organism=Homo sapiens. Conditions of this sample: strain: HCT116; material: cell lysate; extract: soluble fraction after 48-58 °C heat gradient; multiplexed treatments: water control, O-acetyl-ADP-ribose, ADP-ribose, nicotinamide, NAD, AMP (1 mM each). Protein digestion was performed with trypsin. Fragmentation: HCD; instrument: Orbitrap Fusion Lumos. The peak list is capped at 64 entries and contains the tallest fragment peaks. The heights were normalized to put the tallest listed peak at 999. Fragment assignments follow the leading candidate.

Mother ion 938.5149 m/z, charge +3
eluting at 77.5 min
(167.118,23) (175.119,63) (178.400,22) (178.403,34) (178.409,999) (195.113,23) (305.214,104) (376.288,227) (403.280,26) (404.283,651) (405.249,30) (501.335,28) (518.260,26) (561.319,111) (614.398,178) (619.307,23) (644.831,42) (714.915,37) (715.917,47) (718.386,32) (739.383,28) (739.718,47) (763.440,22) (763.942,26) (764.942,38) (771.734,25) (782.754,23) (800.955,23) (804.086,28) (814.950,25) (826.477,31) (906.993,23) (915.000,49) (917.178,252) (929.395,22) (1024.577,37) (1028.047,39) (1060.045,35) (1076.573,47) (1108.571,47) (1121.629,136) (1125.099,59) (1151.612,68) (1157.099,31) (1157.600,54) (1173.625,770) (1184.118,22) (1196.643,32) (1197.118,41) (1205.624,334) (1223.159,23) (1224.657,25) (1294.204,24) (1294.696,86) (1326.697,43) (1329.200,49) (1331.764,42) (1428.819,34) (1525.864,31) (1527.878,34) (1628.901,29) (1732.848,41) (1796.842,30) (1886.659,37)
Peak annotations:
- 175.119: y1
- 614.398: y5
- 826.477: y7
- 1024.577: y9
- 1121.629: y10
- 561.319: y10++
- 1331.764: y12
- 1428.819: y13
- 714.915: y13++
- 1525.864: y14
- 763.440: y14++
- 1060.045: y19++
- 1108.571: y20++
- 739.383: y20+++
- 1157.099: y21++
- 771.734: y21+++
- 1205.624: y22++
- 804.086: y22+++
- 404.283: b1
- 501.335: b2
- 1028.047: y19-CH4SO++
- 1076.573: y20-CH4SO++
- 1125.099: y21-CH4SO++
- 1173.625: y22-CH4SO++
- 1197.118: y22-NH3++
- 1224.657: b9-CH4SO
- 1628.901: b13-CH4SO
- 376.288: a1
- 917.178: prec-CH4SO+++
- 405.249: internal PPPL
- 305.214: whole tag
- 739.718: y20+++ M+1
- 763.942: y14++ M+1
- 1157.600: y21++ M+1
Interpretation: (+304.21)-VPPPPETPM(+15.99)PPPLPPTPDQVIVR plus a sodium ion in place of a proton (+21.982 Da), site not determined
Confidence: likely
Observed mass: 2812.523 Da